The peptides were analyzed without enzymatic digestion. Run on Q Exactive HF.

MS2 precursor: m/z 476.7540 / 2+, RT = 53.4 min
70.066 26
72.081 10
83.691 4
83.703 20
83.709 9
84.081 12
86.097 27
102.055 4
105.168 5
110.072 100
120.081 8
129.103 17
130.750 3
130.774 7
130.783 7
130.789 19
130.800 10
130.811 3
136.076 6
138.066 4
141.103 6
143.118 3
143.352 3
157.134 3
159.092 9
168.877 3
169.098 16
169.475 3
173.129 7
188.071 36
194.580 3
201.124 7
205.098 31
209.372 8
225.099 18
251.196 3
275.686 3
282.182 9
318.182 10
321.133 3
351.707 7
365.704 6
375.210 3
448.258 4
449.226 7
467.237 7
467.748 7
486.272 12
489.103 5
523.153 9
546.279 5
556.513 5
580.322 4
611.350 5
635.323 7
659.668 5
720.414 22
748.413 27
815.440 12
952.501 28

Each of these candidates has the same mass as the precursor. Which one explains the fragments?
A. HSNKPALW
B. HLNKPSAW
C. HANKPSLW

It's A: HSNKPALW. The matched b and y ions number 8 for A, 3 for B and 5 for C.

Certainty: very strong
Fragment assignments:
* 110.072 = imm. H
* 205.098 = y1
* 952.501 = precursor
* 748.413 = b7
* 86.097 = imm. L/I
* 70.066 = imm. P
* 720.414 = a7
* 225.099 = b2
* 169.098 = int. PA
* 486.272 = y4
* 84.081 = imm. K-NH3
* 815.440 = y7
* 318.182 = y2
* 282.182 = int. PAL
* 159.092 = imm. W
* 635.323 = b6
* 449.226 = b4-H2O
* 467.748 = precursor-H2O^2
* 467.237 = b4
* 141.103 = int. PA-CO
* 365.704 = b7-H2O^2
* 546.279 = b5-H2O
* 321.133 = b3-H2O